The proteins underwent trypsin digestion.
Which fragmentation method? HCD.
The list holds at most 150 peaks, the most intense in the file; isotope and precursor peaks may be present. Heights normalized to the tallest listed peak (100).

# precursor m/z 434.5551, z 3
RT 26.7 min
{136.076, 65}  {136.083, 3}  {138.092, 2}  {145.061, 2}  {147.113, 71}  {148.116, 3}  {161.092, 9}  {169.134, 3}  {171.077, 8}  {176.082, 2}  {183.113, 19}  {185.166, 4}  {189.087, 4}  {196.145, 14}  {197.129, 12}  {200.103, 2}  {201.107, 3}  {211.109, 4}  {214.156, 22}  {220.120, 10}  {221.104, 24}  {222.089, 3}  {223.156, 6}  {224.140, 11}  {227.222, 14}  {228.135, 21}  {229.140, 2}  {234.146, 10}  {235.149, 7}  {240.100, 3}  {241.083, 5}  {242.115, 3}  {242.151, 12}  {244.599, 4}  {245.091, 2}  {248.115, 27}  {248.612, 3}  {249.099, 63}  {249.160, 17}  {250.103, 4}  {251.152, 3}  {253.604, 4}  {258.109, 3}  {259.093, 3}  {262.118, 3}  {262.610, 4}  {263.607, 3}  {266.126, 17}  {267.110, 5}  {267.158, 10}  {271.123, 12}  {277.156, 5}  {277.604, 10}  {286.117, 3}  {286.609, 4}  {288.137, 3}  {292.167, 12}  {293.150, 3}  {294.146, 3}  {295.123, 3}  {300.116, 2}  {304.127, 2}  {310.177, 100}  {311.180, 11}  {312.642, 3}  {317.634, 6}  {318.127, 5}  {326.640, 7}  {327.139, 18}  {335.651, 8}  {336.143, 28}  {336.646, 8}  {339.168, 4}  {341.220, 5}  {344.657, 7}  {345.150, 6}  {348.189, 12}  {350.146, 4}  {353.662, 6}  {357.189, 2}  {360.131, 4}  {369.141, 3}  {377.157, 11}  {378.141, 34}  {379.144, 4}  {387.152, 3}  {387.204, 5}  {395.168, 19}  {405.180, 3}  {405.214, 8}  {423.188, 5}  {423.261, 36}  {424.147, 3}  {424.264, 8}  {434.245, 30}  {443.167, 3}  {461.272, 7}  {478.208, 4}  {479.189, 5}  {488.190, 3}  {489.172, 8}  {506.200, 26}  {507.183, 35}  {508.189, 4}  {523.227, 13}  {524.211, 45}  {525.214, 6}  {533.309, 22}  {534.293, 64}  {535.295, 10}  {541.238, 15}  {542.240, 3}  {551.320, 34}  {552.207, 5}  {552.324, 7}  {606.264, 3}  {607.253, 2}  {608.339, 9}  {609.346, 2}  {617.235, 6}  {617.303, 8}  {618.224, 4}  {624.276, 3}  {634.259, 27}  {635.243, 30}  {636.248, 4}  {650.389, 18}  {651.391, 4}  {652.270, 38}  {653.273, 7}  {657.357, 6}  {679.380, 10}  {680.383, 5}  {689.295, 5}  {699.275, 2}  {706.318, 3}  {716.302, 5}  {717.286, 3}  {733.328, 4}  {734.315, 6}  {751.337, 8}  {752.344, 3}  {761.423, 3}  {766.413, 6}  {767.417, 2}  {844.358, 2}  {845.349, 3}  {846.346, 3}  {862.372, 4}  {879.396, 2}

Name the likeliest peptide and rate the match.
QHEEQVQIYK
Probability correct: 0.99

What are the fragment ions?
136.076 is immonium Y, 147.113 is y1, 148.116 is y1 M+1, 214.156 is internal QI-CO, 228.135 is internal QV, 229.140 is internal QV M+1, 240.100 is internal EQ-H2O, 241.083 is internal EE-H2O, 242.151 is internal QI, 248.115 is b2-H2O, 249.099 is b2-NH3, 249.160 is internal IY-CO, 250.103 is b2-NH3 M+1, 253.604 is b4-H2O 2+, 258.109 is internal EQ, 259.093 is internal EE, 262.610 is b4 2+, 266.126 is b2, 267.110 is internal HE, 277.156 is internal IY, 292.167 is y2-H2O, 293.150 is y2-NH3, 310.177 is y2, 311.180 is y2 M+1, 317.634 is b5-H2O 2+, 318.127 is b5-NH3 2+, 326.640 is b5 2+, 341.220 is internal VQI, 369.141 is internal EEQ-H2O, 377.157 is b3-H2O, 378.141 is b3-NH3, 379.144 is b3-NH3 M+1, 387.152 is internal EEQ, 395.168 is b3, 405.214 is internal QIY, 423.261 is y3, 424.264 is y3 M+1, 506.200 is b4-H2O, 507.183 is b4-NH3, 508.189 is b4-NH3 M+1, 524.211 is b4, 525.214 is b4 M+1, 533.309 is y4-H2O, 534.293 is y4-NH3, 535.295 is y4-NH3 M+1, 551.320 is y4, 552.324 is y4 M+1, 624.276 is a5, 634.259 is b5-H2O, 635.243 is b5-NH3, 636.248 is b5-NH3 M+1, 650.389 is y5, 651.391 is y5 M+1, 652.270 is b5, 653.273 is b5 M+1, 733.328 is b6-H2O, 734.315 is b6-NH3, 751.337 is b6, 752.344 is b6 M+1, 761.423 is y6-NH3, 862.372 is b7-NH3, 879.396 is b7

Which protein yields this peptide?
Lamin-B2 (lmnb2, B3DFN3), residues 246 to 255.